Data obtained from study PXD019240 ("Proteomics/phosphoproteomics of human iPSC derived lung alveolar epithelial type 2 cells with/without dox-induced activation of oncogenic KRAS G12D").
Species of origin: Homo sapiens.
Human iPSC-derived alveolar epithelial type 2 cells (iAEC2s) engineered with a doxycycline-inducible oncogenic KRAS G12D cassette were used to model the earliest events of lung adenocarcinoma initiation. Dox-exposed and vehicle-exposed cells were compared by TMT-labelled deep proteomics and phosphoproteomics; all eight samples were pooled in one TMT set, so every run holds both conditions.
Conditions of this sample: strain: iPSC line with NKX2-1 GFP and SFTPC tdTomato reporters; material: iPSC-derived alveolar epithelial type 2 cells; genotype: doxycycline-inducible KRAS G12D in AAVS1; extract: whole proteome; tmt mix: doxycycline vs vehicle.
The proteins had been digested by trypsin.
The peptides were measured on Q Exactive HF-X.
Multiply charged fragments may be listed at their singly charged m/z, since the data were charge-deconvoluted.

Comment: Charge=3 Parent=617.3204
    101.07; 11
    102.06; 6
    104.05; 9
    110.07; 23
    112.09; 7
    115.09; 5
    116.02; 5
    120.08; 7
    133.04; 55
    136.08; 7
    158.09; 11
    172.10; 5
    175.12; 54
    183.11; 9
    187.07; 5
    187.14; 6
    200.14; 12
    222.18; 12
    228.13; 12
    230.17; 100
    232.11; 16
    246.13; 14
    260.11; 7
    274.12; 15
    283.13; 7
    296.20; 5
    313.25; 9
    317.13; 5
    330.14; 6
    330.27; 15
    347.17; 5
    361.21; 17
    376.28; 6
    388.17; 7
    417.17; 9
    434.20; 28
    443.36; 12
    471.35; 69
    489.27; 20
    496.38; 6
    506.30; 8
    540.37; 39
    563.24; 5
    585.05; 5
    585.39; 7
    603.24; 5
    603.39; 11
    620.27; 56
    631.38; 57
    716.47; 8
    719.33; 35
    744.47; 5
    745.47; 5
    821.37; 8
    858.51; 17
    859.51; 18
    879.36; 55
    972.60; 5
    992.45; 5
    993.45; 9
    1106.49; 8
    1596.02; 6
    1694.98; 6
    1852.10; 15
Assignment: K(+229.16)LC(+57.02)LNIC(+57.02)VGESGDR [0.90]; or (+229.16)-KLC(+57.02)LNIC(+57.02)VGESGDR [0.10]
Localization is not certain.
Mods: a TMT 6/10/11-plex tag on K1, carbamidomethylation on C3 and carbamidomethylation on C7 | Formula: C73[13C]4H133N22[15N]O25S2 | Matched intensity: 73% | Bonds covered: 11 of 13 | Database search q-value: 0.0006 | From protein: Large ribosomal subunit protein uL5 (RPL11, P62913) | Location: 19-32 | Precursor neutral mass: 1848.939 Da | Order not fixed by the main ion series: K1-L2, G12-D13
Peak identities for the first candidate:
* 102.06 = imm E
* 112.09 = imm R-NH3
* 133.04 = imm C(cam)
* 158.09 = y1-NH3
* 175.12 = y1
* 187.07 = int GE
* 200.14 = int LN-CO
* 228.13 = int LN
* 230.17 = tag ion
* 232.11 = int C(+57.02)V-CO
* 246.13 = int LC(+57.02)-CO
* 260.11 = int C(+57.02)V
* 274.12 = int LC(+57.02)
* 317.13 = int C(+57.02)VG
* 330.14 = y3-NH3
* 330.27 = a1
* 347.17 = y3
* 388.17 = int C(+57.02)LN
* 417.17 = y4-NH3
* 434.20 = y4
* 443.36 = a2
* 471.35 = b2
* 563.24 = y5
* 603.24 = y6-NH3
* 603.39 = a3
* 620.27 = y6
* 631.38 = b3
* 716.47 = a4
* 719.33 = y7
* 744.47 = b4
* 858.51 = b5
* 859.51 = b5 iso1
* 879.36 = y8
* 992.45 = y9
* 1106.49 = y10